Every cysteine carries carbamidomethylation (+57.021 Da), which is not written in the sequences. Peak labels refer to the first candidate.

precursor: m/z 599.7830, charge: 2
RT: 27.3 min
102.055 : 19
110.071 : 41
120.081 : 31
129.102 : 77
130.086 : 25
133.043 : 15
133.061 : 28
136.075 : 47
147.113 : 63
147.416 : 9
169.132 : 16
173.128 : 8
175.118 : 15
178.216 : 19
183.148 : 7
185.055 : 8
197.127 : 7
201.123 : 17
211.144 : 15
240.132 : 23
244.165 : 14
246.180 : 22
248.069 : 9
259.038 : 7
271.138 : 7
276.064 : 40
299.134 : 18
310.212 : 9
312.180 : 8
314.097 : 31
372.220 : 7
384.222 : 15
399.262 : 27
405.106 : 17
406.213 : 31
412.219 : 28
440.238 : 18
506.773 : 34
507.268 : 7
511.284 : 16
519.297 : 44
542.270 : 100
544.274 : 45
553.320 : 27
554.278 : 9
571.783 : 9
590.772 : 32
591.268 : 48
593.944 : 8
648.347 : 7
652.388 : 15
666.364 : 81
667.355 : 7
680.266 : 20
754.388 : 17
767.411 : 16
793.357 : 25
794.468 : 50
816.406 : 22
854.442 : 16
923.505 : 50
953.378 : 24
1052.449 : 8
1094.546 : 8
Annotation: y1 +K at 147.11, y2 +V at 246.18, y3 +C at 406.21, y4 +L at 519.30, y5 +F at 666.36, y6 +K at 794.47, y7 +E at 923.51, y8++ +C at 542.27, b2 +DC at 276.06, b3 +E at 405.11, b5 +KF at 680.27, b6 +L at 793.36, b7 +C at 953.38, b8 +V at 1052.45, y1-H2O at 129.10, y1-NH3 at 130.09, a2 at 248.07, precursor-H2O++ at 590.77, precursor-NH3++ at 591.27, E immonium at 102.06, F immonium at 120.08, C(cam) immonium at 133.04
Peptide: DCEKFLCVK, near certain
PTMs: only the fixed ones | Calculated monoisotopic mass: 1197.5522 Da | Precursor error: -0.6 ppm | Share of listed intensity explained: 54% | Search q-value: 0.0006 | Measured neutral mass: 1197.551 Da | Termini: one end was not made by the enzyme | Order taken from the database: none

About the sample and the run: Sample conditions: run type: standard; material: synthetic tryptic peptide pool. Instrument: Orbitrap Fusion ETD; fragmentation: HCD. The sample consists of synthetic peptides.